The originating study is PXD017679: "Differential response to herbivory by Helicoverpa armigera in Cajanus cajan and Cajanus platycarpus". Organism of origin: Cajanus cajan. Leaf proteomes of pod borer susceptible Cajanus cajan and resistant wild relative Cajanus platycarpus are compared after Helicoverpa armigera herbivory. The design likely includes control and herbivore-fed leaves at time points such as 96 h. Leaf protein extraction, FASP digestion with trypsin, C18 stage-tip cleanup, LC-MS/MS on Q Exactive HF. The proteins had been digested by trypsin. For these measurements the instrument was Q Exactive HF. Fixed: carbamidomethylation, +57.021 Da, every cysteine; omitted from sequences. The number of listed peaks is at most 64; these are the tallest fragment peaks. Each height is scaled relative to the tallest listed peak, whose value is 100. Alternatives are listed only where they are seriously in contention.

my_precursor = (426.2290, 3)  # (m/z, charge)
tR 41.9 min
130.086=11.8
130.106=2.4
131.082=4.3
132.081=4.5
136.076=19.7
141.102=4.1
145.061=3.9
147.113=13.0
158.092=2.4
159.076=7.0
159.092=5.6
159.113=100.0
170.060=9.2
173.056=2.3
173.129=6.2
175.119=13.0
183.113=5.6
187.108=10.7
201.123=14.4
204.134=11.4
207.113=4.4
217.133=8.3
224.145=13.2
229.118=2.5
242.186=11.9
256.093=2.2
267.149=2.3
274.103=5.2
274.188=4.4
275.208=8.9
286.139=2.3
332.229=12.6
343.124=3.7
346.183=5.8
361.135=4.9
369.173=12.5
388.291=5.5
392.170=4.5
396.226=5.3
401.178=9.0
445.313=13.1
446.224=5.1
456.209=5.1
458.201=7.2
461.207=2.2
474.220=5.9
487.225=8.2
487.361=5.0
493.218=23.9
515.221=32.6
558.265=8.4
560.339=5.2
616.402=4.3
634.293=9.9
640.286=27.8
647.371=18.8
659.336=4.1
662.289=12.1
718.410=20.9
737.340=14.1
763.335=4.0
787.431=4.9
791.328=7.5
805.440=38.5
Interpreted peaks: 130.086 is y1-NH3, 147.113 is y1, 159.113 is a2, 187.108 is b2, 204.134 is y2, 256.093 is int ASD-H2O, 274.103 is int ASD, 286.139 is int GDL, 332.229 is y3, 361.135 is int SASD, 445.313 is y4, 560.339 is y5, 647.371 is y6, 718.410 is y7, 787.431 is y8-H2O, 805.440 is y8
Peptide: SVGDLSASDLKGK - 0.99
PTMs: none
Monoisotopic mass: 1275.6670 Da
Precursor error: -1.5 ppm
Intensity explained: 41%
Bonds covered: 9 of 12
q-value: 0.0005
Source protein: Phosphoglycerate kinase (KK1_046179, A0A151QRT5)
Measured neutral mass: 1275.665 Da
Order not fixed by the main ion series: S1-V2, G3-L5